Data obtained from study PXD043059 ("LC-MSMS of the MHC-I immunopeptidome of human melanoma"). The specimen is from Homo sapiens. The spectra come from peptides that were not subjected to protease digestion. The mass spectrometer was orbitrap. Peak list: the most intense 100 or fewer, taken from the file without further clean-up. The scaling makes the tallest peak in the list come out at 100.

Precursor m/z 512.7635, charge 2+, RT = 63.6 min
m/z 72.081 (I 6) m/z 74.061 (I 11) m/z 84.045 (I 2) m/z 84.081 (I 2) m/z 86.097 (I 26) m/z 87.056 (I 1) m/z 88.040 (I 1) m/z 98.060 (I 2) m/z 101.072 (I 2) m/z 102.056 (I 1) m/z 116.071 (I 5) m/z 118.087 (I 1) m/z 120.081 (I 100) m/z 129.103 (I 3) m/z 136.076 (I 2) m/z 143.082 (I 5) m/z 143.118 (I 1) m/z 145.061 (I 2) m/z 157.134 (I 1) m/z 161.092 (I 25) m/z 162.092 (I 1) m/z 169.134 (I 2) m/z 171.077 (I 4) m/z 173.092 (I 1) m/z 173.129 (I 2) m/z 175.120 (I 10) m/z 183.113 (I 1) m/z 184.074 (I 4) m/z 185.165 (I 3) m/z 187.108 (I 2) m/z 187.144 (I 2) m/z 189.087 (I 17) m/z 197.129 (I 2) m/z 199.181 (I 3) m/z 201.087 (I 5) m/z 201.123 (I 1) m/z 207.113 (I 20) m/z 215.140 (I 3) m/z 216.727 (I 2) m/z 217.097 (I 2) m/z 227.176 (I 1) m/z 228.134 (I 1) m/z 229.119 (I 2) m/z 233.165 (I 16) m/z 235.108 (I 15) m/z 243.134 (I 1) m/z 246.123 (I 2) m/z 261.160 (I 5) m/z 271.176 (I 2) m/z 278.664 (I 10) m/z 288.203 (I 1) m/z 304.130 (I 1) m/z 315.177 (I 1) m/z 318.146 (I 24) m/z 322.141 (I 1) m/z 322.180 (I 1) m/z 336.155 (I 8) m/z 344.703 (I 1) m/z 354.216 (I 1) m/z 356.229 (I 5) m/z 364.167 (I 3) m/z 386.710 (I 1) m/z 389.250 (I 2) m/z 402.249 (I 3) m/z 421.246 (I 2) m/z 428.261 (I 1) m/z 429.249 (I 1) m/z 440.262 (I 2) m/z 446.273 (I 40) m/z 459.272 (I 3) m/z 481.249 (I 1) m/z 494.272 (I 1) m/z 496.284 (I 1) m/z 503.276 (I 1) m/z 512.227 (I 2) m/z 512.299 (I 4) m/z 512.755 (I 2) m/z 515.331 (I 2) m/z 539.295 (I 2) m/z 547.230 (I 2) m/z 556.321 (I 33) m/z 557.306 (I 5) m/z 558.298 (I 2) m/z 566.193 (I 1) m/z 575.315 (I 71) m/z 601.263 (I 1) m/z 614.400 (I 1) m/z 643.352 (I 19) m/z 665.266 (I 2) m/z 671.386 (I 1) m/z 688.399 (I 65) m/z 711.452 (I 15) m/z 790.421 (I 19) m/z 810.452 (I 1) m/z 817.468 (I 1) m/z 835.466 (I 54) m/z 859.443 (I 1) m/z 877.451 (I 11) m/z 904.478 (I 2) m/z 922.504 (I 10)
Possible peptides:
1. FSFSPGGGIR: high
Modifications: none
Formula: C47H69N13O13
Mass error: -1.3 ppm
Matched intensity: 37%
Cleavages seen: 8 of 9
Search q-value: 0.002
From protein: HCLS1-associated protein X-1 (HAX1, O00165)
Protein positions: 65-74
Organism: Homo sapiens
Precursor neutral mass: 1023.512 Da
Order not shown by the fragments: none
Marked peaks: 175.120 = y1 | 288.203 = y2 | 402.249 = y4 | 459.272 = y5 | 556.321 = y6 | 278.664 = y6(2+) | 643.352 = y7 | 322.180 = y7(2+) | 790.421 = y8 | 877.451 = y9 | 235.108 = b2 | 271.176 = y2-NH3 | 539.295 = y6-NH3 | 386.710 = y8-H2O(2+) | 859.443 = y9-H2O | 217.097 = b2-H2O | 364.167 = b3-H2O | 207.113 = a2 | 228.134 = int(GGI) | 304.130 = int(SFS-H2O) | 322.141 = int(SFS) | 86.097 = imm L/I | 120.081 = imm F
Likely co-fragmented peptide: TSFLEGTLR [z=2] - 189.087 = b2 | 336.155 = b3 | 389.250 = y3 | 446.273 = y4 | 575.315 = y5 | 688.399 = y6 | 835.466 = y7 | 922.504 = y8